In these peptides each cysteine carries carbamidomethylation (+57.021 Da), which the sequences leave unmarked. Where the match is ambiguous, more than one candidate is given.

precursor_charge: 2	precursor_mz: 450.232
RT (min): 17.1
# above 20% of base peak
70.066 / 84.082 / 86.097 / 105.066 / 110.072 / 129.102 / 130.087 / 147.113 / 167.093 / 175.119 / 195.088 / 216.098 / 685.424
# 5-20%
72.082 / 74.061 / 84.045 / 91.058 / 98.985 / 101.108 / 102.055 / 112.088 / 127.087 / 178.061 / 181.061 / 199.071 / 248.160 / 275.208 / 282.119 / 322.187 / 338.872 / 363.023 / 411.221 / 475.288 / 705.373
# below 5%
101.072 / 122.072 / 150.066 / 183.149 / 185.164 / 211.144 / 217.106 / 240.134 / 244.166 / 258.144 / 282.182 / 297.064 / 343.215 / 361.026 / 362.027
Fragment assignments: 147.11 y1 | 248.16 y2 | 705.37 y6 | 195.09 b2 | 282.12 b3 | 129.10 y1-H2O | 130.09 y1-NH3 | 167.09 a2 | 74.06 imm T | 84.05 imm E-H2O | 84.08 imm K-NH3 | 86.10 imm L/I | 101.07 imm Q | 101.11 imm K | 102.06 imm E | 110.07 imm H
Best hit: GHSLQETK
Probability correct: 0.90
Other possibilities: nothing close
Mods: none
Share of listed intensity explained: 54%
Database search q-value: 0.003
Neutral mass: 898.449 Da

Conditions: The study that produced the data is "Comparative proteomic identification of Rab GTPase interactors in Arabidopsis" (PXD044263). The sample was obtained from Arabidopsis thaliana. Sample conditions: strain: Col-0; material: roots; treatment: naphthyl acetic acid; dose: 5 µM; time: 3 days after treatment (17 days growth); medium: 0.3x Murashige and Skoog, 1% sucrose, liquid; extract: anti-GFP co-immunoprecipitation of crosslinked microsomes. The enzyme used for digestion was trypsin. Measured on Q Exactive.